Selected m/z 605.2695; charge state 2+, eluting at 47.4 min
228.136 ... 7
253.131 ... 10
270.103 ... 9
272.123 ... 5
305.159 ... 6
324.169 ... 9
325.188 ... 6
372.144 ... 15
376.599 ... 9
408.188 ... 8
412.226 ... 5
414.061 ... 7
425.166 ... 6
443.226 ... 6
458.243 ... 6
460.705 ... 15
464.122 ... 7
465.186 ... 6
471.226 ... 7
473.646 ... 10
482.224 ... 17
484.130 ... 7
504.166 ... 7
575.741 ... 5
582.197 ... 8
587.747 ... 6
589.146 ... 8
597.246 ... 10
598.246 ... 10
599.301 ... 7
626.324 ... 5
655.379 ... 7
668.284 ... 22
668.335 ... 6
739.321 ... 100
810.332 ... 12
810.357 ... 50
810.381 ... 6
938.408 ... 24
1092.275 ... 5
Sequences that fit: {"GDVQAAADC(+57.02)FR": 0.99}
Modified residues: carbamidomethylation on C9
Monoisotopic mass: 1208.5244 Da
Matched intensity: 57%
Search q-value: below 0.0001
Protein: Putative aldehyde dehydrogenase-like protein C9E9.09c (SPAC9E9.09c, O14293)
Precursor neutral mass: 1208.524 Da
Stretches of unproven order: G1-V3, C9-R11
Annotated peaks:
228.136 ... 7 = internal VQ
253.131 ... 10 = ?
270.103 ... 9 = ?
272.123 ... 5 = b3
305.159 ... 6 = y2-NH3
324.169 ... 9 = ?
325.188 ... 6 = ?
372.144 ... 15 = ?
376.599 ... 9 = ?
408.188 ... 8 = ?
412.226 ... 5 = ?
414.061 ... 7 = ?
425.166 ... 6 = ?
443.226 ... 6 = a5
458.243 ... 6 = ?
460.705 ... 15 = y8-H2O^2
464.122 ... 7 = ?
465.186 ... 6 = y3-NH3
471.226 ... 7 = b5
473.646 ... 10 = ?
482.224 ... 17 = y3
484.130 ... 7 = ?
504.166 ... 7 = ?
575.741 ... 5 = ?
582.197 ... 8 = ?
587.747 ... 6 = ?
589.146 ... 8 = ?
597.246 ... 10 = y4
598.246 ... 10 = ?
599.301 ... 7 = ?
626.324 ... 5 = ?
655.379 ... 7 = ?
668.284 ... 22 = y5
668.335 ... 6 = ?
739.321 ... 100 = y6
810.332 ... 12 = ?
810.357 ... 50 = y7
810.381 ... 6 = ?
938.408 ... 24 = y8
1092.275 ... 5 = ?

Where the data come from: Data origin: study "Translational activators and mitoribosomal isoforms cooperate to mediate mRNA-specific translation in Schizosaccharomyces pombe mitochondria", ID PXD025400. Source species: Schizosaccharomyces pombe 927. Recorded for this sample: material: mitochondria; extract: anti-cMyc immunoprecipitate. Peptides were generated by digestion with trypsin. Acquisition instrument: timsTOF Pro.